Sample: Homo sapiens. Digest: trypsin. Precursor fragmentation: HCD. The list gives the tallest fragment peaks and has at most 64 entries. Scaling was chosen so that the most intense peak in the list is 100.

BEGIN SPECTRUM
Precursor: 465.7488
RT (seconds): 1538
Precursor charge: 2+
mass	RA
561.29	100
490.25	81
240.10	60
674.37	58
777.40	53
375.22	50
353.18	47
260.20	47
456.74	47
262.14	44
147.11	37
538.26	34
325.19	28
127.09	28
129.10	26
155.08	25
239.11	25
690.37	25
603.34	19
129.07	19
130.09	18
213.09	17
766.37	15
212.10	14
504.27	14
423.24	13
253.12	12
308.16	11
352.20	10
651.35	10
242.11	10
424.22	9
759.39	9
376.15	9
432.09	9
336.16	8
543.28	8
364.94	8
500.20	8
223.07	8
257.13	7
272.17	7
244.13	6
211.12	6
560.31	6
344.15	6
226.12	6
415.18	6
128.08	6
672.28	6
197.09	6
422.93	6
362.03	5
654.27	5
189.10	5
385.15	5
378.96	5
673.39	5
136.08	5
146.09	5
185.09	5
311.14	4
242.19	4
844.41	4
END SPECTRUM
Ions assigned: [(147.11, "y1 +K"), (262.14, "y2 +D"), (375.22, "y3 +L"), (490.25, "y4 +N[+0.9840]"), (561.29, "y5 +A"), (674.37, "y6 +I"), (257.13, "b2 +QQ"), (129.10, "y1-H2O"), (130.09, "y1-NH3"), (244.13, "y2-H2O"), (543.28, "y5-H2O"), (239.11, "b2-H2O"), (240.10, "b2-NH3"), (352.20, "b3-H2O"), (353.18, "b3-NH3"), (423.24, "b4-H2O"), (424.22, "b4-NH3"), (538.26, "b5-H2O"), (651.35, "b6-H2O"), (766.37, "b7-H2O"), (456.74, "parent-H2O^2"), (344.15, "int N[+0.9840]LD"), (415.18, "int AN[+0.9840]LD")]
Assignment: QQIAN[+0.9840]LDK
Probability correct: 99%
Elemental formula: C39H67N11O15
Theoretical neutral mass: 929.4818 Da
Precursor error: +1.3 ppm
Intensity explained: 60%
Order taken from the database: none